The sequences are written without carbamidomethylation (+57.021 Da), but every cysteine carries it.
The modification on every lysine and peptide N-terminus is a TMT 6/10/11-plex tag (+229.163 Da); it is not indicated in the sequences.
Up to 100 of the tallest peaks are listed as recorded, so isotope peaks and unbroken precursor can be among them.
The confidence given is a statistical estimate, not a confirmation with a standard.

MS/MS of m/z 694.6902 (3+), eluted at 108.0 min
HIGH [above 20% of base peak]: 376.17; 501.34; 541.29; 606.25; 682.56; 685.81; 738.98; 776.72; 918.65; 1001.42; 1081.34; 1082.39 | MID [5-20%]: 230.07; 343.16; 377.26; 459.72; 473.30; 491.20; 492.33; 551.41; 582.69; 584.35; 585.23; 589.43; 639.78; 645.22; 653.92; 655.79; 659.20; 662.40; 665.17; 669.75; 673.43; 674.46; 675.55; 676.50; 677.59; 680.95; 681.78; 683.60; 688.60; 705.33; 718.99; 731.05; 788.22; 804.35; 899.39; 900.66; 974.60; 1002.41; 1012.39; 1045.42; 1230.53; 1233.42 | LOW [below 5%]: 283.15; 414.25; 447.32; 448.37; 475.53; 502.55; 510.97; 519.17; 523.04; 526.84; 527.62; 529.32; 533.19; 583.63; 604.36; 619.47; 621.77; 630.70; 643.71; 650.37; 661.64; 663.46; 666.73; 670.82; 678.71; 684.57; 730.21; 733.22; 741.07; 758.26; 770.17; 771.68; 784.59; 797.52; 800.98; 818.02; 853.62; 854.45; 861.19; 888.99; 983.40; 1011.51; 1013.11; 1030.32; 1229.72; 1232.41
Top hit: LGDSMANYPQGLDDK
Confidence in the match: very high, 99%
Error: -0.8 ppm
Backbone bonds with an ion: 10 of 14
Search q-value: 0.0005
Precursor neutral mass: 2081.049 Da
Labelled peaks: 343.16: b1 | 376.17: y1 | 377.26: y1 13C | 491.20: y2 | 492.33: y7-H2O++ | 501.34: y7++ | 541.29: b8++ | 582.69: y8++ | 606.25: y3 | 639.78: y9++ | 653.92: b10++ | 673.43: b11-H2O++ | 682.56: b11++ | 688.60: parent-H2O+++ | 705.33: a5 | 733.22: b5 | 738.98: b12++ | 804.35: b6 | 1001.42: y7 | 1002.41: y7 13C | 1081.34: b8 | 1082.39: b8 13C

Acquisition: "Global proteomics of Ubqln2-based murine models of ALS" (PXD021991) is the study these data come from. The study covers Homo sapiens and Mus musculus. Sample conditions: material: hippocampus; tmt channels: Ubqln2 knockout and wild type littermates mixed; method: TMT10-plex SPS-MS3, Orbitrap Fusion; fraction: 4. The enzyme used for digestion was trypsin. Fragmentation technique: CID. Fragments were measured at unit resolution, so match them within 0.5 m/z.